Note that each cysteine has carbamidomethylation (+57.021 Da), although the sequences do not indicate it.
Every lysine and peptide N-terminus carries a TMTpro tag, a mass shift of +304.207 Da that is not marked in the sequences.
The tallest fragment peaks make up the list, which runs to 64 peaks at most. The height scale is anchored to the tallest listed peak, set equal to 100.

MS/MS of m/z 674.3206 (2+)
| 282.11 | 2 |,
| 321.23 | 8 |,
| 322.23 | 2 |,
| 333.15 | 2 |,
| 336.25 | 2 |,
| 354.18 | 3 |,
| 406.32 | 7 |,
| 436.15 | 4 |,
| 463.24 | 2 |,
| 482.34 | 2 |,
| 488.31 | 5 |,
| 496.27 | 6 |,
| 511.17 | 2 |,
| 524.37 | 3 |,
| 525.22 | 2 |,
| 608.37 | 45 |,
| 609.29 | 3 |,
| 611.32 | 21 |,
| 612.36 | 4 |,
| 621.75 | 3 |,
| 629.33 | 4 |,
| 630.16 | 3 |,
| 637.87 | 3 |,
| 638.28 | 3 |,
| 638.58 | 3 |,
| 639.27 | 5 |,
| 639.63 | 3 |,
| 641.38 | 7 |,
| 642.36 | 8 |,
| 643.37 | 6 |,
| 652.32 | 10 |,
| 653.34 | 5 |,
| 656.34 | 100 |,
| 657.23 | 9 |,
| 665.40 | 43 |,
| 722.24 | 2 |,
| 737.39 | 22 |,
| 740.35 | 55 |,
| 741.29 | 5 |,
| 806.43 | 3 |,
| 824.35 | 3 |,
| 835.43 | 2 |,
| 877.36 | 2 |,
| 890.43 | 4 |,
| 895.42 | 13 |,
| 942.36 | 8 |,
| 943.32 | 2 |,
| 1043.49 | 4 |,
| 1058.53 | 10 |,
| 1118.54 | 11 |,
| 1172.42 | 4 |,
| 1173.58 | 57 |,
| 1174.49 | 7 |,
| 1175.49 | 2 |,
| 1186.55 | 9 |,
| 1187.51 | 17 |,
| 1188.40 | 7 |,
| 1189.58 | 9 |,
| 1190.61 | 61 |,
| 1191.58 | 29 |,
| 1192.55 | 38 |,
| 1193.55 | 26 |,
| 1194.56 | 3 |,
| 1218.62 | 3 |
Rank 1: TSDESAYDR (secure, 99%)
Matched intensity: 42%
Bond coverage: 7 of 8
From protein: GMP reductase (guaB1, A0ABY3WRM5)
Protein positions: 397-405
Species: Streptomyces formicae
Observed mass: 1346.627 Da
Order taken from the database: S2-D3
Peak annotations: 524.37: y4; 611.32: y5 +S; 740.35: y6 +E; 942.36: y8 +SD; 406.32: b1 +T; 608.37: b3 +SD; 737.39: b4 +E; 824.35: b5 +S; 895.42: b6 +A; 1058.53: b7 +Y; 1173.58: b8 +D; 436.15: y3-NH3; 806.43: b5-H2O; 877.36: b6-H2O; 665.40: precursor-H2O 2+; 609.29: b3 M+1; 612.36: y5 M+1; 741.29: y6 M+1; 943.32: y8 M+1; 1174.49: b8 M+1

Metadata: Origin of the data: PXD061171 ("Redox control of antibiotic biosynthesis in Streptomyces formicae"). In terms of species, the sample is from Streptomyces formicae. Conditions of this sample: material: whole-cell biomass; medium: SFM agar; time: 5 days growth. Peptides were generated by digestion with trypsin. Data were collected with CID fragmentation on Orbitrap Eclipse. Fragment tolerance: 0.5 m/z.